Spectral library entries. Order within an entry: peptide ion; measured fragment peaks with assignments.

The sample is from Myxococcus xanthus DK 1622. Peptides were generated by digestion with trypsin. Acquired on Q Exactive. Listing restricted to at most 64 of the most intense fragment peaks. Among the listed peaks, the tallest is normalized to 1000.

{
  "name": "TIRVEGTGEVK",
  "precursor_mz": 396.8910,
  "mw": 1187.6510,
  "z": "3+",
  "peakList": [[84.045,193,"imm E-H2O"],[84.081,157,"imm K-NH3"],[86.097,177,"imm L/I"],[101.071,55],[102.055,117,"imm E"],[104.053,54],[112.087,44,"imm R-NH3"],[120.081,673],[127.087,31],[129.102,198,"y(1)-H2O+"],[130.086,160,"y(1)-NH3+"],[136.076,38],[142.123,35],[143.118,151],[147.113,236,"y(1)+"],[155.081,45],[159.076,40],[169.134,46],[171.113,79],[175.119,230],[187.071,53],[187.144,443,"a(2)+"],[191.118,601],[201.123,26],[215.139,17,"b(2)+"],[219.113,107],[221.660,27],[246.181,188,"y(2)+"],[250.645,30],[286.642,31],[287.135,1000],[290.146,93],[341.266,24],[353.228,15,"b(3)-H2O+"],[357.219,37],[371.239,50,"b(3)+"],[375.234,63],[385.218,38,"internal RVE"],[419.191,50],[432.245,92,"y(4)+"],[433.203,32],[470.308,40,"b(4)+"],[475.225,17],[476.210,350],[478.761,44,"y(9)-H2O++"],[487.767,150,"y(9)++"],[490.264,58],[500.279,20],[533.289,34,"y(5)+"],[535.305,54,"y(10)-H2O++"],[544.309,179,"y(10)++"],[556.236,27],[572.294,16],[573.263,633],[590.313,61,"y(6)+"],[599.349,38,"b(5)+"],[621.303,163],[656.368,35,"b(6)+"],[692.339,123],[701.349,35,"y(7)-H2O+"],[729.351,89],[814.430,25,"b(8)+"],[824.421,26],[842.438,62]]
}
Assignment confidence: very strong, 99%

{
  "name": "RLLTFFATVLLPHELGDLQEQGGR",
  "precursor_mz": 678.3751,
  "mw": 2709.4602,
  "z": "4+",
  "peakList": [[199.180,154],[201.123,289,"internal TV"],[213.159,234],[235.120,456,"internal PH"],[268.165,259],[289.161,315,"y(3)+"],[314.205,175,"internal TVL"],[328.659,101,"y(6)-H2O++"],[364.162,168,"internal PHE"],[393.190,97],[400.230,124],[417.220,431,"y(4)+"],[464.228,199],[466.772,182,"b(8)-H2O++"],[477.247,153,"internal LPHE"],[482.261,141],[484.324,151,"b(4)+"],[502.306,168],[516.306,146,"b(9)-H2O++"],[529.788,202],[530.290,219],[546.263,686,"y(5)+"],[577.313,97],[603.397,179,"a(5)+"],[628.340,213],[631.393,1000,"b(5)+"],[649.293,316,"internal PHELGD"],[657.294,117,"y(6)-NH3+"],[669.823,300,"y(12)++"],[674.317,323,"y(6)+"],[690.379,101],[692.339,331],[709.341,136,"y(13)-H2O++"],[718.350,977,"y(13)++"],[727.409,201],[750.468,190,"a(6)+"],[762.379,164],[774.888,114,"y(14)++"],[778.460,618,"b(6)+"],[787.408,239,"y(7)+"],[791.409,282],[821.500,143,"a(7)+"],[831.432,311,"y(15)++"],[849.499,411,"b(7)+"],[874.465,133],[875.464,188],[880.974,105,"y(16)++"],[890.458,178],[891.472,182],[931.493,143,"y(17)++"],[932.533,502,"b(8)-H2O+"],[950.544,370,"b(8)+"],[959.450,350,"y(9)+"],[962.534,269,"b(17)++"],[973.531,119],[974.547,210],[995.569,116],[1049.619,172,"b(9)+"],[1059.564,204],[1072.542,318,"y(10)+"],[1073.528,216],[1201.582,304,"y(11)+"],[1275.789,236,"b(11)+"],[1435.695,406,"y(13)+"]]
}
Assignment confidence: very strong, 99%

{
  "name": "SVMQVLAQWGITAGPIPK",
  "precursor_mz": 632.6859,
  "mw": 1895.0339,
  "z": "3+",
  "peakList": [[132.081,61],[136.076,91],[143.118,117,"internal GI-CO"],[149.075,74],[159.092,809,"imm W"],[159.113,466,"a(2)+"],[165.070,98],[169.134,93],[171.113,79,"internal GI"],[173.092,56,"internal TA"],[173.128,72],[175.119,262],[183.150,221],[185.166,96,"internal VL-CO"],[187.108,286,"b(2)+"],[187.144,53,"internal IT-CO"],[197.129,61,"internal IT-H2O"],[200.102,84,"internal AQ"],[201.123,69],[213.160,67,"internal VL"],[215.139,81,"internal IT"],[226.119,215,"internal AGP"],[226.155,185,"y(2)-H2O+"],[227.274,96],[228.134,53,"internal QV"],[243.135,56],[244.166,1000,"y(2)+"],[245.133,55],[254.151,66],[260.106,296,"internal MQ"],[276.102,83],[276.133,73],[359.175,98,"internal VMQ"],[389.187,93],[395.229,81],[412.255,58,"internal QVLA"],[446.206,77,"b(4)+"],[454.307,81,"y(4)+"],[471.715,177],[511.325,290,"y(5)+"],[545.277,91,"b(5)+"],[582.362,378,"y(6)+"],[614.302,84],[671.353,71],[678.401,77],[683.409,695,"y(7)+"],[729.392,71,"b(7)+"],[736.876,99],[751.434,90],[753.932,90],[758.733,75],[774.433,91],[791.479,67],[796.499,100,"y(8)+"],[853.511,386,"y(9)+"],[857.447,72,"b(8)+"],[1039.589,214,"y(10)+"]]
}
Assignment confidence: very strong, 99%